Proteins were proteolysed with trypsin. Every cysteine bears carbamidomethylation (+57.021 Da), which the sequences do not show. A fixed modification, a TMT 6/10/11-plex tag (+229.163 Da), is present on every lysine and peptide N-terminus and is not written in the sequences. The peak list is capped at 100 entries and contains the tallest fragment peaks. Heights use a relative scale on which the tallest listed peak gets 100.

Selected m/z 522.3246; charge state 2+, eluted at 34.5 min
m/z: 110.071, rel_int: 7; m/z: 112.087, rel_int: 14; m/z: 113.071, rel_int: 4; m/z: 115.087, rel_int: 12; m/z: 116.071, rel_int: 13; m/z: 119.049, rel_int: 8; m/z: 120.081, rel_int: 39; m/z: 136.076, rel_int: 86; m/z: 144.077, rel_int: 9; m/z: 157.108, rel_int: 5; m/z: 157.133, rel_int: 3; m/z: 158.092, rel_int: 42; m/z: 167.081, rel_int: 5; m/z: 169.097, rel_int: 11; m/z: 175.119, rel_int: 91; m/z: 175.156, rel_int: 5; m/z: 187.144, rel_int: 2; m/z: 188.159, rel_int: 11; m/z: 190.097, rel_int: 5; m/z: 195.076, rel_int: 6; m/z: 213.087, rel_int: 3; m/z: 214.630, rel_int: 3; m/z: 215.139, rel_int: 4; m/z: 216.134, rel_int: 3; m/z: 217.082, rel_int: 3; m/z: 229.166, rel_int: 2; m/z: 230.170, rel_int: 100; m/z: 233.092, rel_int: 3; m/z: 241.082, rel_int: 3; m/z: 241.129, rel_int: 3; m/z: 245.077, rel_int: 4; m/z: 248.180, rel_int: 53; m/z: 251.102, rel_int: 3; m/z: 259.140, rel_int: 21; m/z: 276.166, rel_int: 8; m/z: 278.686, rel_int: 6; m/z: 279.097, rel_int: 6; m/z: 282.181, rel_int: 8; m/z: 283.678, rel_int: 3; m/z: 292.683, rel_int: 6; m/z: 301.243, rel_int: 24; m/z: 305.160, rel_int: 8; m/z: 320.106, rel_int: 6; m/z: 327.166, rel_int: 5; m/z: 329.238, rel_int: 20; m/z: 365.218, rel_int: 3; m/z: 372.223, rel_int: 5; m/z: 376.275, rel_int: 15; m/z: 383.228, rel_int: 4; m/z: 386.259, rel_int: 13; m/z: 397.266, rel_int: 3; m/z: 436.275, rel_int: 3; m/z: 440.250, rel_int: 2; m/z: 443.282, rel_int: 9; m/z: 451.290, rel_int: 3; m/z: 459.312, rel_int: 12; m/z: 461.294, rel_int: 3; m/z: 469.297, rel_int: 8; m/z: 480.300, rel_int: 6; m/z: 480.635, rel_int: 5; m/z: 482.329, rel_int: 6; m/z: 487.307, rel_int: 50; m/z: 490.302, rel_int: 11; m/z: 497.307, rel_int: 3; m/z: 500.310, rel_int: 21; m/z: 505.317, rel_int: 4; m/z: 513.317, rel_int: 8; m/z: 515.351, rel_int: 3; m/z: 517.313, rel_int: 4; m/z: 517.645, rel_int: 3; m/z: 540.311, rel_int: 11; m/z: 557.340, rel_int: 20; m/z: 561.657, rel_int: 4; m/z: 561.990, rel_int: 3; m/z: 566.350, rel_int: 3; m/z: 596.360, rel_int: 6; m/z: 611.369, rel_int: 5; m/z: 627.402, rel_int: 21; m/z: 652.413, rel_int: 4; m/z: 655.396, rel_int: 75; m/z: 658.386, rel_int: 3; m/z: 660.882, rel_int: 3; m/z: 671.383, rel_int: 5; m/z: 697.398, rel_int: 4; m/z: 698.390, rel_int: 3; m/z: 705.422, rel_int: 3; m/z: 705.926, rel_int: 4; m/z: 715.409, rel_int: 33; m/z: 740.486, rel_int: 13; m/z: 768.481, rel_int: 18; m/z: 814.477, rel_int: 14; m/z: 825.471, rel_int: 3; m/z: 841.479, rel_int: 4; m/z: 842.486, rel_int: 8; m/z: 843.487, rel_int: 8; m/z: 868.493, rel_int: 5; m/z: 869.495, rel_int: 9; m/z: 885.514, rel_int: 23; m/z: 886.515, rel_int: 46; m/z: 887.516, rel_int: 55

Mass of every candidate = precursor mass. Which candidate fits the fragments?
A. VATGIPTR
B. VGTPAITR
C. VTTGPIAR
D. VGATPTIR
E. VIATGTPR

B

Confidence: secure
Assignments:
230.170,intact tag
175.119,y1
655.396,b5
487.307,b3
158.092,y1-NH3
715.409,y7
301.243,a1
259.140,y2-NH3
627.402,a5
329.238,b1
557.340,y5
768.481,b6
112.087,Imm-R-NH3
740.486,a6
386.259,b2
459.312,a3
540.311,y5-NH3
513.317,parent-H2O++
282.181,internal-PAI
469.297,b3-H2O
276.166,y2
327.166,internal-GTPA
372.223,y3-NH3
157.108,y1-H2O
383.228,internal-TPAI
697.398,y7-H2O
566.350,b4-H2O
658.386,y6